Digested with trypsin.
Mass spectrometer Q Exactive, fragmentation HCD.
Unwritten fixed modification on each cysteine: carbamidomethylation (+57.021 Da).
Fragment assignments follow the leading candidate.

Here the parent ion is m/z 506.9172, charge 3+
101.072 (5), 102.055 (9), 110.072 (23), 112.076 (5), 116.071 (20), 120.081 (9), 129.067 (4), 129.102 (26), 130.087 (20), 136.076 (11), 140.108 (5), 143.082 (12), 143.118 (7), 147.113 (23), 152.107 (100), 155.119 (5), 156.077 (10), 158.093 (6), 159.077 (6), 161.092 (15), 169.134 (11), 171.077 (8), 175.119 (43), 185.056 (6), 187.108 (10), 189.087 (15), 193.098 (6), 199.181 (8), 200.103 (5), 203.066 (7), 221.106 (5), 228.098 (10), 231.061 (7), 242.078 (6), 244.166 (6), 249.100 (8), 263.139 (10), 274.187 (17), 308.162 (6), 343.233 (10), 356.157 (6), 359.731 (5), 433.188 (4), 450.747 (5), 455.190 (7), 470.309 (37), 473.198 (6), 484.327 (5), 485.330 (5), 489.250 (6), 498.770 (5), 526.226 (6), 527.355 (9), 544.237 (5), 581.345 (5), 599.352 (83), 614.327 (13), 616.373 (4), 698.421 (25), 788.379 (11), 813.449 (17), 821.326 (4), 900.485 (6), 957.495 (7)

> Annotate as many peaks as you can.
y4: 599.352
y1: 175.119
y3: 470.309
y5: 698.421
y6: 813.449
y2: 274.187
a2: 161.092
b2: 189.087
b3-18: 228.098
immonium E: 102.055
b2-18: 171.077
y8: 957.495
b6-18: 473.198
y1-17: 158.093
y7: 900.485
y7^2: 450.747
y4-18: 581.345
b7-18: 544.237
b10: 821.326

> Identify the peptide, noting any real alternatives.
STGTSGAGSDVEK(+68.03)VR - very likely, 90%

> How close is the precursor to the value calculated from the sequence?
Calc. m/z 506.9180, error -1.6 ppm.